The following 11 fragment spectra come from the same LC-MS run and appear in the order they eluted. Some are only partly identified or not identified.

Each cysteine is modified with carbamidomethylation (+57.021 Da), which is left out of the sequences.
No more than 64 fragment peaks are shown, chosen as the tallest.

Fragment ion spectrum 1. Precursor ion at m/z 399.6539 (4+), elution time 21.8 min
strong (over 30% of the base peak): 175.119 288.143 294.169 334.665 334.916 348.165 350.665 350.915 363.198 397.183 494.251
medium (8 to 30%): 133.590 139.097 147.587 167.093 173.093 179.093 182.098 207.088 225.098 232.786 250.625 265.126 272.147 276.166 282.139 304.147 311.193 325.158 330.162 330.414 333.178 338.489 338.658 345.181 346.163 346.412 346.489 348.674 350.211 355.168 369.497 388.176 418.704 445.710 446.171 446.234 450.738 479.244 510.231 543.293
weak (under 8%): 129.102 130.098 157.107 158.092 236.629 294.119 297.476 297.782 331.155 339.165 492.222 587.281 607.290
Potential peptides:
1. RHS(+79.97)HSHS(+79.97)PM(+15.99)STR - weak
2. RHSHS(+79.97)HS(+79.97)PM(+15.99)STR - weak
Fragment ions under the best match: 175.119 y1, 276.166 y2, 363.198 y3, 510.231 y4, 607.290 y5, 304.147 y5²⁺, 294.169 b2, 147.587 b2²⁺, 157.107 y1-H2O, 158.092 y1-NH3, 446.234 y4-CH4SO, 492.222 y4-H2O, 272.147 y5-CH4SO²⁺, 338.658 y6-H3PO4²⁺, 182.098 b3-H3PO4²⁺, 250.625 b4-H3PO4²⁺, 587.281 b5-H3PO4, 446.171 b7-H3PO4²⁺

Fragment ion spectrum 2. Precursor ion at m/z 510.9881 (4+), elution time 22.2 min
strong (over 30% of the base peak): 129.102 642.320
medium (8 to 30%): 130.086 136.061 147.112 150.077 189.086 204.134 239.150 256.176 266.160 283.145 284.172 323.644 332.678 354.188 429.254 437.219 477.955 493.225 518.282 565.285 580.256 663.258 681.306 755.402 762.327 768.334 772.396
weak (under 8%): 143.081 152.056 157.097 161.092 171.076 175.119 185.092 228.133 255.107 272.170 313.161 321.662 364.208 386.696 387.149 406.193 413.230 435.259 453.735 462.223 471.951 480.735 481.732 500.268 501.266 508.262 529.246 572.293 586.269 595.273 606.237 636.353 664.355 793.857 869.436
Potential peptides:
1. VRPSSDLNNSTGQS(+79.97)PHHK - strong
Theoretical neutral mass: 2039.9174 Da | Precursor mass error: +2.9 ppm
Fragment ions: 147.112 y1, 284.172 y2, 518.282 y4, 256.176 b2, 642.320 b6, 321.662 b6²⁺, 755.402 b7, 869.436 b8, 762.327 b14²⁺, 129.102 y1-H2O, 130.086 y1-NH3, 266.160 y2-H2O, 500.268 y4-H2O, 386.696 y7-H3PO4²⁺, 437.219 y8-H3PO4²⁺, 480.735 y9-H3PO4²⁺, 239.150 b2-NH3, 387.149 internal PSSD

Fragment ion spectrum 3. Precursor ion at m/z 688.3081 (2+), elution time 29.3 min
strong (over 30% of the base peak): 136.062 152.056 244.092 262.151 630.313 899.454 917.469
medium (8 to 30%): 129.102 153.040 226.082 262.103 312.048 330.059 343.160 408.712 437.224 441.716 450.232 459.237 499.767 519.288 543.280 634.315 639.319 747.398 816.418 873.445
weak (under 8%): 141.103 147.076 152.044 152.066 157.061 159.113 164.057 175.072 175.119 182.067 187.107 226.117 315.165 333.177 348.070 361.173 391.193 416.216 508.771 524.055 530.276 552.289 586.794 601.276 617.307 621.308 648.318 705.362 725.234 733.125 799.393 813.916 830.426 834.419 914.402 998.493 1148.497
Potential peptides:
1. SSSVTS(+79.97)IDKESR - very strong
Theoretical neutral mass: 1374.6028 Da | Precursor mass error: -0.8 ppm
Fragment ions: 175.119 y1, 262.151 y2, 391.193 y3, 519.288 y4, 634.315 y5, 747.398 y6, 914.402 y7, 601.276 y10²⁺, 175.072 b2, 262.103 b3, 361.173 b4, 816.418 y7-H3PO4, 408.712 y7-H3PO4²⁺, 917.469 y8-H3PO4, 459.237 y8-H3PO4²⁺, 508.771 y9-H3PO4²⁺, 552.289 y10-H3PO4²⁺, 157.061 b2-H2O, 244.092 b3-H2O, 343.160 b4-H2O, 147.076 a2, 333.177 a4, 639.319 parent-H3PO4²⁺

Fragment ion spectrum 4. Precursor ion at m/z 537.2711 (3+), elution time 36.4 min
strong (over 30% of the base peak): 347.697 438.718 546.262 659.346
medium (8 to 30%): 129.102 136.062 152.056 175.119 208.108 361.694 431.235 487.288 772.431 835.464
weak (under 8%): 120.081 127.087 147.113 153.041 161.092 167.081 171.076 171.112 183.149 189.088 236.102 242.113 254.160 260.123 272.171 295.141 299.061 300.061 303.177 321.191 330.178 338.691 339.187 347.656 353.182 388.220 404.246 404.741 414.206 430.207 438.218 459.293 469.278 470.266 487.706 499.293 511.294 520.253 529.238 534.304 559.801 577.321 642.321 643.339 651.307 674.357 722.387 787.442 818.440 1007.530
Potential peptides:
1. KTSAVSS(+79.97)PLLDQQR - moderate
2. KTSAVS(+79.97)SPLLDQQR - very weak
Fragment ions under the best match: 175.119 y1, 303.177 y2, 431.235 y3, 546.262 y4, 659.346 y5, 330.178 y5²⁺, 772.431 y6, 388.220 b4, 487.288 b5, 414.206 y3-NH3, 529.238 y4-NH3, 642.321 y5-NH3, 469.278 b5-H2O, 643.339 b7-H3PO4, 459.293 a5, 242.113 internal TSA-H2O, 260.123 internal TSA

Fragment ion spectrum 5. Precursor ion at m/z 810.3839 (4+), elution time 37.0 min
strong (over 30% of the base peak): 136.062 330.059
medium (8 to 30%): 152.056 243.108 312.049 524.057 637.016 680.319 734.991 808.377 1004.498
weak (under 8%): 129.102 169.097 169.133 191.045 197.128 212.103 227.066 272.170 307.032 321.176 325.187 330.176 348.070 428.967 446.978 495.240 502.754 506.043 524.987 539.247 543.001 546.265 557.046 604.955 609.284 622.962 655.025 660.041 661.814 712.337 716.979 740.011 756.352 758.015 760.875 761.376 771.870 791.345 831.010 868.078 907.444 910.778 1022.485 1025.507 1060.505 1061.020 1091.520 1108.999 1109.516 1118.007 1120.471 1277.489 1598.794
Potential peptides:
1. GGQVSLTVHGTQQVHS(+79.97)PPEQSPVQANSSSSK - weak
2. GGQVS(+79.97)LTVHGTQQVHSPPEQSPVQANSSSSK - very weak
3. GGQVSLT(+79.97)VHGTQQVHSPPEQSPVQANSSSSK - very weak
4. GGQVSLTVHGT(+79.97)QQVHSPPEQSPVQANSSSSK - very weak
Fragment ions under the best match: 321.176 y3, 495.240 y5, 609.284 y6, 680.319 y7, 808.377 y8, 907.444 y9, 1004.498 y10, 502.754 y10²⁺, 1091.520 y11, 546.265 y11²⁺, 771.870 y15²⁺, 243.108 b3, 1118.007 b21²⁺, 129.102 y1-H2O, 791.345 y8-NH3, 1598.794 b16-H3PO4, 1025.507 b20-H3PO4²⁺, 1108.999 b21-H2O²⁺

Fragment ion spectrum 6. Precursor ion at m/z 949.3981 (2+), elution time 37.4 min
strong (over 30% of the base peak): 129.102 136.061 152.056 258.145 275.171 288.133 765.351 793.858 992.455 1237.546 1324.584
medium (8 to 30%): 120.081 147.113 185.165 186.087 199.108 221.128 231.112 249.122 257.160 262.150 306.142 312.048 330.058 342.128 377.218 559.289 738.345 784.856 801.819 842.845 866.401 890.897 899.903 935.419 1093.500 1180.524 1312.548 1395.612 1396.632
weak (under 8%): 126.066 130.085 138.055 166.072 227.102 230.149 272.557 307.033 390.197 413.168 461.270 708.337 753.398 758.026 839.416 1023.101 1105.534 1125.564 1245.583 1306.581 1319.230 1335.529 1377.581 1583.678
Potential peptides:
1. FTGVASGSTGS(+79.97)TGSCSVGAK - strong
Theoretical neutral mass: 1896.7925 Da | Precursor mass error: -5.7 ppm
Fragment ions: 147.113 y1, 275.171 y3, 461.270 y5, 708.337 y7, 765.351 y8, 866.401 y9, 1335.529 y14, 249.122 b2, 306.142 b3, 129.102 y1-H2O, 130.085 y1-NH3, 257.160 y3-H2O, 258.145 y3-NH3, 935.419 y10-H3PO4, 992.455 y11-H3PO4, 1093.500 y12-H3PO4, 1180.524 y13-H3PO4, 1237.546 y14-H3PO4, 1324.584 y15-H3PO4, 1395.612 y16-H3PO4, 231.112 b2-H2O, 288.133 b3-H2O, 221.128 a2, 120.081 imm(F)

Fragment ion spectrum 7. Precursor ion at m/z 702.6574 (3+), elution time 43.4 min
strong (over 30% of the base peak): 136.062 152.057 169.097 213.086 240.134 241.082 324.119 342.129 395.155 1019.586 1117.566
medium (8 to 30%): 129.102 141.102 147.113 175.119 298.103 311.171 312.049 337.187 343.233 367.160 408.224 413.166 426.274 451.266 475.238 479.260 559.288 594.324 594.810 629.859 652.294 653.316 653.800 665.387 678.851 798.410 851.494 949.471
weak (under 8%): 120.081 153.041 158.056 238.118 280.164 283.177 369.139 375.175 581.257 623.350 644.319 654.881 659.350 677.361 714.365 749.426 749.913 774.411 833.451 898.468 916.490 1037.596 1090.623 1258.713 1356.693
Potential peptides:
1. (+42.01)-S(+79.97)ETAPAAPAAPAPAEKT(+79.97)PVK - strong
2. (+42.01)-SET(+79.97)APAAPAAPAPAEKT(+79.97)PVK - very weak
Theoretical neutral mass: 2104.9483 Da | Precursor mass error: +1.0 ppm
Fragment ions under the best match: 147.113 y1, 343.233 y3, 949.471 y8, 475.238 y8²⁺, 1117.566 y10, 559.288 y10²⁺, 594.810 y11²⁺, 1356.693 y13, 678.851 y13²⁺, 714.365 y14²⁺, 798.410 y16²⁺, 129.102 y1-H2O, 426.274 y4-H3PO4, 851.494 y8-H3PO4, 1019.586 y10-H3PO4, 1090.623 y11-H3PO4, 1258.713 y13-H3PO4, 629.859 y13-H3PO4²⁺, 665.387 y14-H3PO4²⁺, 749.426 y16-H3PO4²⁺, 241.082 b2-H3PO4, 342.129 b3-H3PO4, 413.166 b4-H3PO4, 581.257 b6-H3PO4, 652.294 b7-H3PO4, 240.134 internal APA, 311.171 internal APAA, 337.187 internal PAAP, 408.224 internal PAAPA, 479.260 internal PAAPAA, 594.324 internal PAPAEK

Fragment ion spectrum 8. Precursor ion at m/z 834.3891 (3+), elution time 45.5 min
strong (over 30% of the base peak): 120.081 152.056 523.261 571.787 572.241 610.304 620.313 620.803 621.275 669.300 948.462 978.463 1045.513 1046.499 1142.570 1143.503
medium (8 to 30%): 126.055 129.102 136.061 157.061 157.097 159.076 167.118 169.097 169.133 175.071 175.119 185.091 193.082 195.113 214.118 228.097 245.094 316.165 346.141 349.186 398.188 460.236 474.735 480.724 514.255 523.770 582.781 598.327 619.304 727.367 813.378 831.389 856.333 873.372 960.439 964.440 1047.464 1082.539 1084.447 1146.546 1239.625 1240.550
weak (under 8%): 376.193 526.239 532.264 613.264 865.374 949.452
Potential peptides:
1. IPM(+15.99)TPTSSFVSPPPPTAS(+79.97)PHSNR - moderate
2. IPM(+15.99)TPTSSFVSPPPPT(+79.97)ASPHSNR - very weak
Fragment ions under the best match: 175.119 y1, 376.193 y3, 610.304 y5, 1143.503 y10, 572.241 y10²⁺, 1240.550 y11, 669.300 y12²⁺, 831.389 b8, 978.463 b9, 948.462 y9-H3PO4, 474.735 y9-H3PO4²⁺, 1045.513 y10-H3PO4, 523.261 y10-H3PO4²⁺, 1142.570 y11-H3PO4, 571.787 y11-H3PO4²⁺, 1239.625 y12-H3PO4, 620.313 y12-H3PO4²⁺, 964.440 y18-H2O²⁺, 813.378 b8-H2O, 960.439 b9-H2O, 1146.546 b11-H2O, 157.061 internal SS-H2O, 157.097 internal SP-CO, 167.118 internal PP-CO, 175.071 internal SS, 185.091 internal SP, 195.113 internal PP, 245.094 internal PM(+15.99), 346.141 internal PM(+15.99)T, 619.304 internal PTSSFV, 120.081 imm(F)

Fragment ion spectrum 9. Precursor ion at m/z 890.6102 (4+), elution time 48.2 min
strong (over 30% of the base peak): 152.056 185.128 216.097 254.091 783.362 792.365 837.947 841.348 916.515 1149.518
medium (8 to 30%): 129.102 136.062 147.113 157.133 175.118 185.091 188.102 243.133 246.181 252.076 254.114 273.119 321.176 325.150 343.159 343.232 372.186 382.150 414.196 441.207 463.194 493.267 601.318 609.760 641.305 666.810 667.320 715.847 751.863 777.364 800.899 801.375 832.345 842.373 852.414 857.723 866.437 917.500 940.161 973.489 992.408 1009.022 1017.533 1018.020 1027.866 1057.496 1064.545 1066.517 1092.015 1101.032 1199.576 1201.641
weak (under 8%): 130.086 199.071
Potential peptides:
1. IALES(+79.97)EGRPEEQMESDNCSGGDDDWTHLSSK - weak
2. IALESEGRPEEQMESDNCS(+79.97)GGDDDWTHLSSK - very weak
Fragment ions under the best match: 147.113 y1, 321.176 y3, 973.489 y8, 185.128 b2, 129.102 y1-H2O, 130.086 y1-NH3, 1064.545 b10-H3PO4, 157.133 a2

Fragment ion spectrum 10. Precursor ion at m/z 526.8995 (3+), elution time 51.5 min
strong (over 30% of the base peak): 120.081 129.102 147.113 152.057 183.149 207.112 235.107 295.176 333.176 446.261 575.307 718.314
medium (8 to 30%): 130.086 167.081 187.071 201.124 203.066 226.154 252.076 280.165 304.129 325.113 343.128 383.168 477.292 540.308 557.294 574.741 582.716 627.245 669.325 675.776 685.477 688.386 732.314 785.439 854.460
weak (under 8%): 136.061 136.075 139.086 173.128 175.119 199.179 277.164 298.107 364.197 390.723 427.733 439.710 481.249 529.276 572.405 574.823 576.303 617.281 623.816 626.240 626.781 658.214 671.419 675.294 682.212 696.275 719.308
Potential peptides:
1. SFS(+79.97)PKS(+79.97)PLELGEK - very strong
Theoretical neutral mass: 1577.6780 Da | Precursor mass error: -0.8 ppm
Fragment ions: 147.113 y1, 333.176 y3, 446.261 y4, 575.307 y5, 688.386 y6, 785.439 y7, 235.107 b2, 129.102 y1-H2O, 130.086 y1-NH3, 557.294 y5-H2O, 854.460 y8-H3PO4, 427.733 y8-H3PO4²⁺, 540.308 y10-H3PO4²⁺, 304.129 b3-H3PO4, 529.276 b5-H3PO4, 696.275 b6-H3PO4, 207.112 a2, 187.071 internal GE, 226.154 internal PK, 120.081 imm(F)

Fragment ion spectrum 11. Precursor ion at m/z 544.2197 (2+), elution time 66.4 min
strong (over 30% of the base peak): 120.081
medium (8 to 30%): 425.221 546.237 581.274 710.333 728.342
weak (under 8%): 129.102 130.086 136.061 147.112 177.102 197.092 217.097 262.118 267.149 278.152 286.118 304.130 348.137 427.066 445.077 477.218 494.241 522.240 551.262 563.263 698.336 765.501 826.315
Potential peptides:
1. GGFFSS(+79.97)FMK - strong
2. GGFFS(+79.97)SFMK - very weak
Theoretical neutral mass: 1086.4246 Da | Precursor mass error: +0.3 ppm
Fragment ions under the best match: 147.112 y1, 278.152 y2, 425.221 y3, 826.315 y6, 262.118 b3, 129.102 y1-H2O, 130.086 y1-NH3, 494.241 y4-H3PO4, 581.274 y5-H3PO4, 728.342 y6-H3PO4, 120.081 imm(F)

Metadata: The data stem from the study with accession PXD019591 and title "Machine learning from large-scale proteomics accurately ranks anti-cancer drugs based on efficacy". The sample was obtained from Homo sapiens. Recorded for this sample: material: cancer cell line. enzyme=trypsin. Recorded with HCD fragmentation (instrument: Q Exactive Plus).